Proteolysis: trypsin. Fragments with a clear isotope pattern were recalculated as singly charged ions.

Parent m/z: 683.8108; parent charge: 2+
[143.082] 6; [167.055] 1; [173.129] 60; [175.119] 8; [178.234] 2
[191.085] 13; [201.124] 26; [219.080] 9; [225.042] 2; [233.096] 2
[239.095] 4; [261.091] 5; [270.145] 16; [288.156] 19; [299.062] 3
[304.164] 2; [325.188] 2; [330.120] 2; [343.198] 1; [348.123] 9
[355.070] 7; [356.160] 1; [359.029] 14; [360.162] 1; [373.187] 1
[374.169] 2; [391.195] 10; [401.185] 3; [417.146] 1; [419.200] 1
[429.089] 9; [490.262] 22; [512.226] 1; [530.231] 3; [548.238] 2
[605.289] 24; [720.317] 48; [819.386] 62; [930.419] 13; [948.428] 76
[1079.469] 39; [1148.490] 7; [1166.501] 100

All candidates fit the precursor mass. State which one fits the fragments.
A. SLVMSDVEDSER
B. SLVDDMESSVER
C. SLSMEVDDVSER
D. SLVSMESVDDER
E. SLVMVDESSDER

Answer: C (SLSMEVDDVSER). b and y ions matched to peaks: 5 for A, 6 for B, 14 for C, 6 for D and 5 for E.

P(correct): 99%
Assignments:
173.129 → a2
175.119 → y1
191.085 → internal SM-CO
201.124 → b2
219.080 → internal SM
233.096 → internal ME-CO
261.091 → internal ME
270.145 → b3-H2O
288.156 → b3
304.164 → y2
348.123 → internal SME
360.162 → internal MEV
373.187 → y3-H2O
374.169 → y3-NH3
391.195 → y3
401.185 → b4-H2O
419.200 → b4
490.262 → y4
530.231 → b5-H2O
548.238 → b5
605.289 → y5
720.317 → y6
819.386 → y7
930.419 → y8-H2O
948.428 → y8
1079.469 → y9
1148.490 → y10-H2O
1166.501 → y10